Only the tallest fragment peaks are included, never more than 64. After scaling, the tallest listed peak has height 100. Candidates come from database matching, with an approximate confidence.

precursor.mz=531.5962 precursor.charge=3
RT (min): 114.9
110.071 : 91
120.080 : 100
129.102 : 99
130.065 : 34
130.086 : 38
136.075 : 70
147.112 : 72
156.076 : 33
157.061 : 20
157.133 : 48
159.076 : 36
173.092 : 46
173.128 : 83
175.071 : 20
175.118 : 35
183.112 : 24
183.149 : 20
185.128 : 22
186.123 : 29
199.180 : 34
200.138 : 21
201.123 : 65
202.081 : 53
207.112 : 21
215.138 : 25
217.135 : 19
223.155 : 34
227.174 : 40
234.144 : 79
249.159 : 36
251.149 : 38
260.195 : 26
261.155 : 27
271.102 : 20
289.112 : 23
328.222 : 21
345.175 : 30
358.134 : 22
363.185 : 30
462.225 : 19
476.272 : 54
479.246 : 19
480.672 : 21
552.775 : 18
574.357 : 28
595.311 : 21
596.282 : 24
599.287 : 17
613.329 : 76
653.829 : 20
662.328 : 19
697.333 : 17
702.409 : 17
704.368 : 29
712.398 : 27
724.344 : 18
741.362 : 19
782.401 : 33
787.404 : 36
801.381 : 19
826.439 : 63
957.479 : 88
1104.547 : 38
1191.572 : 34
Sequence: ISSNSFMNVHLESK
Reliability: firm, 99%
Mods: none | Molecular formula: C68H109N19O23S | Calculated monoisotopic mass: 1591.7664 Da | Error: +0.2 ppm | Matched intensity: 60% | Bonds covered: 11 of 13 | Species: Homo sapiens | Order not shown by the fragments: I1-S2, S3-N4
Marked peaks: 110.071 -> imm H; 120.080 -> imm F; 129.102 -> y1-H2O; 130.086 -> y1-NH3; 147.112 -> y1; 157.061 -> int SS-H2O; 173.092 -> y3-H2O++; 173.128 -> a2; 175.071 -> int SS; 183.112 -> b2-H2O; 201.123 -> b2; 202.081 -> int SN; 223.155 -> int HL-CO; 234.144 -> y2; 251.149 -> int HL; 271.102 -> int SSN-H2O; 289.112 -> int SSN; 345.175 -> y3-H2O; 363.185 -> y3; 476.272 -> y4; 479.246 -> y8++; 552.775 -> y9++; 595.311 -> y5-H2O; 613.329 -> y5; 712.398 -> y6; 826.439 -> y7; 957.479 -> y8; 1104.547 -> y9; 1191.572 -> y10

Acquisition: Species of origin: Homo sapiens. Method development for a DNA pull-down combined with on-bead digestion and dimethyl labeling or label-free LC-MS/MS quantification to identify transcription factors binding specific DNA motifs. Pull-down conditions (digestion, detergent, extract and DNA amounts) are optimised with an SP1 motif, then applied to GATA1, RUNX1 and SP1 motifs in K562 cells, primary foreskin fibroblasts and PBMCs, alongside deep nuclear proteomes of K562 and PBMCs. Conditions of this sample: strain: K562; treatment: none (nuclear proteome); extract: nuclear extract, FASP digest; method: label-free, SAX fractionation; fraction: SAX pH 8. For digestion, trypsin was used. Ion dissociation was performed by HCD.